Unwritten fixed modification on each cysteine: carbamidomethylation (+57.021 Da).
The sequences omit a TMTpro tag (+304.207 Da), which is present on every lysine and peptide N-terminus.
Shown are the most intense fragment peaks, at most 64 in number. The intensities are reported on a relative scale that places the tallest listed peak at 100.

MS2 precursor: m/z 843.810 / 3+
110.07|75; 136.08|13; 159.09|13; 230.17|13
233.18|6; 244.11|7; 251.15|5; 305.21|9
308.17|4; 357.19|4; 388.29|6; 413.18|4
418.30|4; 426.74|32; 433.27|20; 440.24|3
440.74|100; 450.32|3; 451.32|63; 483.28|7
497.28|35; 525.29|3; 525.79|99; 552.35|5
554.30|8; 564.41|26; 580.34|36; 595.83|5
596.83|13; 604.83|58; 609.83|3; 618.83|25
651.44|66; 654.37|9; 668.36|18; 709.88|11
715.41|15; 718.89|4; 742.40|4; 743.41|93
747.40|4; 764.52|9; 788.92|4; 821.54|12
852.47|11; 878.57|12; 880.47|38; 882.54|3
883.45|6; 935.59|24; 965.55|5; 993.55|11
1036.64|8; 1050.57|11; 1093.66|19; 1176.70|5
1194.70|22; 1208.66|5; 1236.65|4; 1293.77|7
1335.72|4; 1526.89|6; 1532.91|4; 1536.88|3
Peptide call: QFYHLGWVTGTGGGISLK (0.99)
Modified residues: only the fixed ones
Elemental formula: C106[13C]14H183N25[15N]4O30
Calculated monoisotopic mass: 2528.4037 Da
Backbone bonds with an ion: 17 of 17
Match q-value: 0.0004
Protein: Methylthioribulose-1-phosphate dehydratase (APIP, Q96GX9)
Location: 34-51
Protein's organism: Homo sapiens
Precursor neutral mass: 2528.408 Da
Fragment annotation: 451.32 [y1] | 564.41 [y2] | 651.44 [y3] | 764.52 [y4] | 821.54 [y5] | 878.57 [y6] | 935.59 [y7] | 1036.64 [y8] | 1093.66 [y9] | 1194.70 [y10] | 1293.77 [y11] | 1536.88 [y13] | 433.27 [b1] | 580.34 [b2] | 743.41 [b3] | 880.47 [b4] | 440.74 [b4++] | 993.55 [b5] | 497.28 [b5++] | 1050.57 [b6] | 525.79 [b6++] | 1236.65 [b7] | 618.83 [b7++] | 1335.72 [b8] | 668.36 [b8++] | 718.89 [b9++] | 747.40 [b10++] | 883.45 [b14++] | 1176.70 [y10-H2O] | 609.83 [b7-H2O++] | 709.88 [b9-H2O++] | 788.92 [b11-H2O++] | 552.35 [a2] | 715.41 [a3] | 852.47 [a4] | 965.55 [a5] | 1208.66 [a7] | 244.11 [internal GW] | 251.15 [internal HL] | 308.17 [internal HLG] | 357.19 [internal LGW] | 110.07 [H immonium] | 136.08 [Y immonium] | 159.09 [W immonium] | 305.21 [whole tag]

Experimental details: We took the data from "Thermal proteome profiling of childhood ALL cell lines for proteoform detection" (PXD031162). The sample material stems from Homo sapiens. Experimental condition: material: cells; health: childhood B cell precursor acute lymphoblastic leukemia; extract: soluble protein after heat treatment; fraction: 56. The proteins underwent trypsin digestion. Acquisition: HCD on Q Exactive HF.